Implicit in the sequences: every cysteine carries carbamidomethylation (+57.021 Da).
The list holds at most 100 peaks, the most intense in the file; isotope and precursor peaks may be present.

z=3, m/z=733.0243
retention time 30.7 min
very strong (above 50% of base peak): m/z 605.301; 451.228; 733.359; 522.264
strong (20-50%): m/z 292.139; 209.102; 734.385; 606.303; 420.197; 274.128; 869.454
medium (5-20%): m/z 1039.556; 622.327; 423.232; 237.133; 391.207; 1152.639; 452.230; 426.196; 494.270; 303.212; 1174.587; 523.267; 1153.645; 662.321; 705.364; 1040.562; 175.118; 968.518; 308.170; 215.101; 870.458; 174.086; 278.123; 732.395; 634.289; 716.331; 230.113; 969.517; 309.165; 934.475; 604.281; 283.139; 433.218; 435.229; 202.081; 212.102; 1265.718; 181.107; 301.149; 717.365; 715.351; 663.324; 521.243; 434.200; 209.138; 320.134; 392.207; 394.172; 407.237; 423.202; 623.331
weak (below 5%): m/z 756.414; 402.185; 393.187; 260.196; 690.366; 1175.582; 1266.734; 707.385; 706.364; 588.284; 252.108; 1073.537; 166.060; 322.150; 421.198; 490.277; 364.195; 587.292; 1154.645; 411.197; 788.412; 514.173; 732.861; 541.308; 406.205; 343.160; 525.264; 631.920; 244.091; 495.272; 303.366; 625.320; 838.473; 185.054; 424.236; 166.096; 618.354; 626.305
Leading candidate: NSESGFYM(+15.99)ILAVHNSVEKR, probability 90%
Mods: oxidation on M8
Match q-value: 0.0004
Source protein: SprD (sprD, A1E5U4)
Order not fixed by the main ion series: N1-S2, E3-F6, Y7-M8, H13-N14, S15-E17
Fragment annotation:
mz,ion
174.086,a2
175.118,y1
185.054,b2-NH3
202.081,b2
303.212,y2
435.229,y7 2+
618.354,y5
756.414,y13-CH4SO 2+
788.412,y13 2+
869.454,y7
870.458,y7 iso1
968.518,y8
969.517,y8 iso1
1039.556,y9
1040.562,y9 iso1
1152.639,y10
1153.645,y10 iso1
1154.645,y10 iso2
1265.718,y11

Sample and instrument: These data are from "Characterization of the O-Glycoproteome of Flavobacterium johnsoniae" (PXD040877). The analysed material came from Flavobacterium johnsoniae UW101. Recorded for this sample: strain: UW101; material: soluble fraction; extract: SDS-PAGE gel bands, trypsin digest. Peptides were generated by digestion with trypsin. Which instrument? Orbitrap Fusion Lumos.